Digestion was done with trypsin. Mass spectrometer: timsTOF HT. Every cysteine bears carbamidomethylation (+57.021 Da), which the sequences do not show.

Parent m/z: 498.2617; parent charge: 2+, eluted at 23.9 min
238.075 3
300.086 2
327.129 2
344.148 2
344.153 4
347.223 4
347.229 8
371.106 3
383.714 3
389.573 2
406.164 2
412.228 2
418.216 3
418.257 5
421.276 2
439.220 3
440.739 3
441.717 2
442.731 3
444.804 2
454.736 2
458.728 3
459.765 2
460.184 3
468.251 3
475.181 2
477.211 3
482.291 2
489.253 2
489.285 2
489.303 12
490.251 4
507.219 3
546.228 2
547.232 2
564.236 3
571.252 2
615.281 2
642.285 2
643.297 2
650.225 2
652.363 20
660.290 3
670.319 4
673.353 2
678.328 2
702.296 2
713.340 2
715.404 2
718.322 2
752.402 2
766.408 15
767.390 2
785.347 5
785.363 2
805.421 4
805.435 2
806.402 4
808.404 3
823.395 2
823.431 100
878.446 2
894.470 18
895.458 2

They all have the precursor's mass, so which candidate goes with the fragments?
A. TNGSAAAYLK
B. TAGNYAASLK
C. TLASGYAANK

B fits best. The matched b and y ions number 1 for A, 9 for B and 1 for C.

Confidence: almost certain, 99%
Peaks accounted for:
347.229	y3
489.303	y5
652.363	y6
766.408	y7
383.714	y7 2+
823.431	y8
894.470	y9
344.153	b4
507.219	b5
805.421	y8-H2O
806.402	y8-NH3
439.220	y9-NH3 2+
327.129	b4-NH3
718.322	b8-H2O
489.253	p-H2O 2+